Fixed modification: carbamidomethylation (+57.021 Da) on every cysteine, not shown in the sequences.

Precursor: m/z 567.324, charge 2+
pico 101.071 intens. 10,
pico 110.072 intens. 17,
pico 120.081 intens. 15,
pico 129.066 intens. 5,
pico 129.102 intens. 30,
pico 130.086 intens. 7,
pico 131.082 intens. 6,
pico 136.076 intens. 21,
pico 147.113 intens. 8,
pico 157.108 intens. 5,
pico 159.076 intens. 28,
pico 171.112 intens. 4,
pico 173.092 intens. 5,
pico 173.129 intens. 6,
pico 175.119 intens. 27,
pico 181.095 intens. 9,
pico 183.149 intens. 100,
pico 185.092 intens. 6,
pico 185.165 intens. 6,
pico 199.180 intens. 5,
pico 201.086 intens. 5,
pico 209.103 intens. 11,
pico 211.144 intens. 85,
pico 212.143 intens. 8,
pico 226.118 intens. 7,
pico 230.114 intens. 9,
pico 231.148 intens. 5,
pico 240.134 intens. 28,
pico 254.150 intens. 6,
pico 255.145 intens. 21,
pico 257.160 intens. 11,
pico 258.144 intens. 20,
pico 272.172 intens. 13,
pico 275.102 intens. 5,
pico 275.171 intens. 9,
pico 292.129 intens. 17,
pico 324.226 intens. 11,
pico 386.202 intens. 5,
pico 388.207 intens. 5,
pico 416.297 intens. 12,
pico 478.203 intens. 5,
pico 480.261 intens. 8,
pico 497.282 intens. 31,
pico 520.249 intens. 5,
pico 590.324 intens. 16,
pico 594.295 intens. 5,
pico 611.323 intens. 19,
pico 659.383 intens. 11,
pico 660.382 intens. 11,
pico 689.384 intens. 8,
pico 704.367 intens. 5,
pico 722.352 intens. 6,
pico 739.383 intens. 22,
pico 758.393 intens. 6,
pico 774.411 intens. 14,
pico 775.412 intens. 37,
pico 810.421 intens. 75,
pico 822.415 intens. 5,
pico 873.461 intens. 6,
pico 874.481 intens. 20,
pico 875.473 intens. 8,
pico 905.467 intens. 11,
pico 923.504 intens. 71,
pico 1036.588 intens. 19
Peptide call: PLIAQNPQPR [99%]
Mods: none; Matched intensity: 52%; Bonds covered: 8 of 9; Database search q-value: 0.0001; From protein: Aflatoxin B1 aldehyde reductase member 2 (NCU07240, V5ILS1); Protein's organism: Neurospora crassa; Observed mass: 1132.633 Da; Residues whose order the peaks leave open: P7-Q8
Marked peaks: 101.071: immonium Q, 157.108: y1-H2O, 175.119: y1, 183.149: a2, 211.144: b2, 226.118: internal PQ, 255.145: y2-NH3, 272.172: y2, 324.226: b3, 480.261: y4-NH3, 497.282: y4, 594.295: y5-NH3, 611.323: y5, 722.352: y6-NH3, 739.383: y6, 810.421: y7, 923.504: y8, 1036.588: y9

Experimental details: The sample was sourced from Neurospora crassa. The sample: strain: FGSC 2489; genotype: wild type; medium: Vogel's salts, pre-grown on 2% sucrose; treatment: glucomannodextrins; dose: 2 mM; time: 2 minute. The sample was digested using trypsin. Instrument for these spectra: Q Exactive.